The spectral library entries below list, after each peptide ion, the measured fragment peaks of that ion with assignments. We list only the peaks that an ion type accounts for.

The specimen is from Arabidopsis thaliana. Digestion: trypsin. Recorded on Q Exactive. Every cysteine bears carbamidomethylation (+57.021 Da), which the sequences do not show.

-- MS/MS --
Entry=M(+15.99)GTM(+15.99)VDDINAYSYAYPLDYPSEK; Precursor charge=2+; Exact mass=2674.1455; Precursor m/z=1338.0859
#MZ|rel_int|ion
2123.947|20|y18
1780.807|55|y15
1666.760|21|y14
1595.736|44|y13
1432.663|46|y12
1345.637|12|y11
1182.578|23|y10
1111.535|34|y9
1080.420|5|b10
1063.424|4|b10-NH3
1009.392|4|b9
948.472|100|y8
930.460|4|y8-H2O
895.346|4|b8
877.345|4|b8-H2O
851.427|2|y7
831.364|4|b8-CH4SO
782.277|6|b7
764.257|4|b7-H2O
738.332|12|y6
667.244|4|b6
623.307|28|y5
552.221|4|b5
524.224|3|a5
Est. probability: 0.99